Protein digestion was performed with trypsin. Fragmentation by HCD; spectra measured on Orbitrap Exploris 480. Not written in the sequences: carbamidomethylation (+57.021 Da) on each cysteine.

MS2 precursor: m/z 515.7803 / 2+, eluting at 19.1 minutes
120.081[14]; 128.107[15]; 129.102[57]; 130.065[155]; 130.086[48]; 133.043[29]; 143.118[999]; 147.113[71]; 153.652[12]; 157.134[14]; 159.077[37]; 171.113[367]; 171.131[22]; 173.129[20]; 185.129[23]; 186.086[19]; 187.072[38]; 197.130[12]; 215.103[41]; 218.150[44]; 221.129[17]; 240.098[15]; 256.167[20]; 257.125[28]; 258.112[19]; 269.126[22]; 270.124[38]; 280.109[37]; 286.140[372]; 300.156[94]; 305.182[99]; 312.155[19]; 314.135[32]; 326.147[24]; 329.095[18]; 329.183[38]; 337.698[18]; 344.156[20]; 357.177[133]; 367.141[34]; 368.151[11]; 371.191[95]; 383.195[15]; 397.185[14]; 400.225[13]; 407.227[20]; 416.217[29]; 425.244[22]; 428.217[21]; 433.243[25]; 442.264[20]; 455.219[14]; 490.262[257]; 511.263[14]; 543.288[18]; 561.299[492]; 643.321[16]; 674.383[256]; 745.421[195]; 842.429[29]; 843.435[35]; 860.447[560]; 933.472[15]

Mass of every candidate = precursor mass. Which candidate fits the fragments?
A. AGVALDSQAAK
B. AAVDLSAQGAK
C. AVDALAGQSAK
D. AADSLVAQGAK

The answer is C.

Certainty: secure
Marked peaks:
* 129.102 = y1-H2O
* 130.086 = y1-NH3
* 143.118 = a2
* 147.113 = y1
* 157.134 = internal AL-CO
* 159.077 = internal SA
* 171.113 = b2
* 185.129 = internal AL
* 186.086 = internal GQ
* 187.072 = internal DA
* 215.103 = internal VD
* 218.150 = y2
* 256.167 = internal ALA
* 257.125 = internal AGQ
* 286.140 = b3
* 300.156 = internal DAL
* 305.182 = y3
* 329.183 = y7-NH3++
* 337.698 = y7++
* 344.156 = internal AGQS
* 357.177 = b4
* 371.191 = internal DALA
* 416.217 = y4-NH3
* 433.243 = y4
* 490.262 = y5
* 543.288 = y6-H2O
* 561.299 = y6
* 674.383 = y7
* 745.421 = y8
* 842.429 = y9-H2O
* 860.447 = y9